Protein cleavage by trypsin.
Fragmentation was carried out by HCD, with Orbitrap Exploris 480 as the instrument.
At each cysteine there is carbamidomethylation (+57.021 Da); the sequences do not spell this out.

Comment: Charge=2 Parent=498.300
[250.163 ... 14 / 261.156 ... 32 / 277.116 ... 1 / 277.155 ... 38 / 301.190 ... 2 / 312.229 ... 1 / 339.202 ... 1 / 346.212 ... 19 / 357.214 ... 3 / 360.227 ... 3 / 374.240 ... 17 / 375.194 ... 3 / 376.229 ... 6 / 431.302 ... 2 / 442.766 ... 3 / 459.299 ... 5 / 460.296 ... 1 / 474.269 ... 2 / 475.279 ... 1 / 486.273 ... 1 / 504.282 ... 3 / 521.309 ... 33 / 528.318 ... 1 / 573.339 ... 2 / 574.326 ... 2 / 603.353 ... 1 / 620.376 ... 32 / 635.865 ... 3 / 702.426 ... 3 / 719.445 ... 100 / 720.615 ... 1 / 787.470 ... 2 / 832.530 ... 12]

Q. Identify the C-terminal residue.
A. Lysine (K)

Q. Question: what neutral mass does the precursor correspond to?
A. 994.585 Da, i.e. (m/z − 1.00728) × 2.

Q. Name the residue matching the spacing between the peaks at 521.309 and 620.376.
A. The observed gap, 99.067, agrees with the residue mass of valine (V), 99.068.

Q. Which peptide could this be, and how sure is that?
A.
1. YIVVFLNK: very high, 99%

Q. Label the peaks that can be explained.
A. y2+ +NK = 261.16 | y3+ +L = 374.24 | y4+ +F = 521.31 | y5+ +V = 620.38 | y6+ +V = 719.45 | y6++ = 360.23 | y7+ +I = 832.53 | b2+ +YI = 277.16 | y3-NH3+ = 357.21 | y4-NH3+ = 504.28 | y5-NH3+ = 603.35 | y6-NH3+ = 702.43 | int(IVV) = 312.23 | int(VVF) = 346.21 | int(IVVF) = 459.30 | int(VFLN) = 474.27

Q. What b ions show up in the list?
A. b2.

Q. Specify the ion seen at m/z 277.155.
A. m/z: 277.155 | Ion: b2+ | Description: the first 2 residues (YI), charge 1+

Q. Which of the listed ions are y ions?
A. y2, y3, y4, y5, y6 and y7.